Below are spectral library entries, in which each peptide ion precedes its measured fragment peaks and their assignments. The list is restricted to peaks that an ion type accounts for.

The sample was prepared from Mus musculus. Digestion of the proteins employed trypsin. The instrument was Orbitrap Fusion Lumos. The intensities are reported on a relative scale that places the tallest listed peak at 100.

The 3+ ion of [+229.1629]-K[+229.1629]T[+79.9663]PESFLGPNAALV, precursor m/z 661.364
102.055	6.1 = immonium E;
120.081	14.3 = immonium F;
157.133	4.0 = AL-CO internal;
184.108	3.7 = PN-CO internal;
185.128	3.6 = AL internal;
212.103	19.7 = PN internal;
227.102	2.8 = PE internal;
230.170	33.8 = whole tag;
231.171	13.0 = y2;
269.124	13.2 = GPN internal;
283.140	6.1 = PNA internal;
294.217	2.6 = b1^2+;
335.736	18.5 = b2-H3PO4^2+;
340.162	5.4 = GPNA internal;
384.725	20.8 = b2^2+;
497.772	4.7 = b4^2+;
532.283	6.3 = b5-H2O^2+;
565.835	4.7 = b6-H3PO4^2+;
587.429	3.5 = b1;
605.817	23.2 = b6-H2O^2+;
614.823	12.3 = b6^2+;
622.376	6.4 = b7-H3PO4^2+;
631.307	2.7 = PESFLG internal;
650.887	16.8 = b8-H3PO4^2+;
670.465	38.4 = b2-H3PO4;
671.364	53.9 = b7^2+;
690.870	7.3 = b8-H2O^2+;
699.875	100.0 = b8^2+;
756.435	16.8 = b10-H3PO4^2+;
768.443	2.8 = b2;
791.952	12.1 = b11-H3PO4^2+;
796.417	3.5 = b10-H2O^2+;
805.422	33.4 = b10^2+;
827.474	3.3 = b12-H3PO4^2+;
840.941	14.2 = b11^2+;
876.460	7.1 = b12^2+
Conf.: 99%

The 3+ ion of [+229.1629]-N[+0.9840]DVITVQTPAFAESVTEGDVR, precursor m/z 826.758
101.071	4.9 = immonium Q;
120.081	9.9 = immonium F;
141.102	13.4 = PA-CO internal;
169.097	24.7 = PA internal;
173.128	7.1 = TV-CO internal;
175.119	18.2 = y1;
191.118	4.9 = AF-CO internal;
201.087	3.7 = AE internal;
201.123	5.1 = TV internal;
212.103	6.9 = QT-H2O internal;
219.113	6.8 = AF internal;
228.134	8.3 = VQ internal;
230.114	5.9 = QT internal;
230.170	25.9 = whole tag;
252.134	3.5 = TPA-H2O internal;
257.161	4.7 = y2-NH3;
270.145	8.3 = TPA internal;
274.188	100.0 = y2;
316.166	16.2 = PAF internal;
329.182	6.3 = TVQ internal;
345.197	27.9 = b1;
387.202	4.9 = PAFA internal;
403.146	3.5 = TEGD internal;
446.236	15.2 = y4;
460.224	30.1 = b2;
516.246	6.5 = PAFAE internal;
531.298	8.7 = a3;
559.293	56.0 = b3;
575.279	6.6 = y5;
644.382	14.4 = a4;
672.377	63.1 = b4;
676.327	24.7 = y6;
745.430	5.7 = a5;
755.414	71.7 = b5-H2O;
773.425	65.3 = b5;
775.395	13.5 = y7;
844.498	11.6 = a6;
854.483	20.3 = b6-H2O;
862.427	37.5 = y8;
872.493	43.9 = b6;
972.556	4.0 = a7;
973.458	4.5 = y9-H2O;
991.469	32.2 = y9;
1000.551	37.3 = b7;
1062.506	38.0 = y10;
1083.588	10.4 = b8-H2O;
1101.599	16.4 = b8;
1209.574	19.2 = y11;
1280.612	8.8 = y12;
1377.663	38.2 = y13;
1478.710	3.7 = y14;
1479.714	6.1 = y14 M+1
Conf.: 99%

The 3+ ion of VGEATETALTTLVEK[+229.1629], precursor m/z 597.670
102.055	3.2 = immonium E;
157.097	5.8 = b2;
173.092	1.7 = AT internal;
185.165	4.1 = LV-CO internal;
187.071	3.0 = GE internal;
187.144	6.3 = LT-CO internal;
197.128	2.7 = LT-H2O internal;
201.087	2.3 = EA internal;
201.123	3.4 = VE-CO internal;
213.087	1.4 = TE-H2O internal;
213.160	1.4 = LV internal;
215.139	3.6 = LT internal;
229.118	2.8 = VE internal;
230.170	12.5 = whole tag;
231.098	2.4 = TE internal;
244.157	2.2 = y2-H2O^2+;
258.108	5.6 = GEA internal;
284.124	2.6 = EAT-H2O internal;
286.140	5.1 = b3;
302.135	1.9 = EAT internal;
302.697	1.4 = y3^2+;
314.135	1.9 = TET-H2O internal;
332.145	1.7 = TET internal;
357.177	4.3 = b4;
376.276	47.7 = y1;
403.182	2.0 = ATET internal;
440.214	2.6 = b5-H2O;
487.308	9.7 = y2-H2O;
505.318	100.0 = y2;
569.257	2.7 = b6-H2O;
586.376	2.1 = y3-H2O;
587.267	2.6 = b6;
604.387	74.8 = y3;
670.304	4.5 = b7-H2O;
688.314	2.3 = b7;
717.471	16.5 = y4;
741.341	12.6 = b8-H2O;
759.352	13.8 = b8;
818.518	9.4 = y5;
854.425	5.0 = b9-H2O;
872.435	7.8 = b9;
919.565	5.0 = y6;
955.472	6.6 = b10-H2O;
1056.520	2.9 = b11-H2O
Conf.: 99%

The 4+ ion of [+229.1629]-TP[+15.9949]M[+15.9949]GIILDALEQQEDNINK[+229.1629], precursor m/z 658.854
101.071	3.7 = immonium Q;
102.055	5.3 = immonium E;
201.123	3.6 = LD-CO internal;
215.139	6.4 = LE-CO internal;
229.118	8.6 = LD internal;
230.170	38.9 = whole tag;
240.098	14.3 = EQ-H2O internal;
243.134	5.7 = LE internal;
257.124	5.2 = QQ internal;
258.108	8.7 = EQ internal;
300.155	13.9 = LDA internal;
331.218	12.6 = b1;
342.202	10.3 = ILD internal;
376.275	49.0 = y1;
413.239	4.5 = ILDA internal;
429.197	5.7 = DALE internal;
473.292	10.2 = y2-NH3;
490.318	95.9 = y2;
591.302	5.1 = b3;
600.314	4.6 = y8-H2O^2+;
603.402	17.2 = y3;
648.322	63.7 = b4;
717.445	12.2 = y4;
733.411	22.3 = a5;
761.406	100.0 = b5;
815.447	4.6 = y5-NH3;
832.472	16.1 = y5;
846.496	3.5 = a6;
874.489	49.6 = b6;
943.503	3.8 = y6-H2O;
944.493	4.4 = y6-NH3;
961.514	16.6 = y6;
987.576	5.5 = b7;
1072.547	5.3 = y7-NH3;
1089.573	7.8 = y7;
1102.602	8.5 = b8;
1173.638	7.5 = b9;
1415.762	3.5 = b11
Conf.: 90%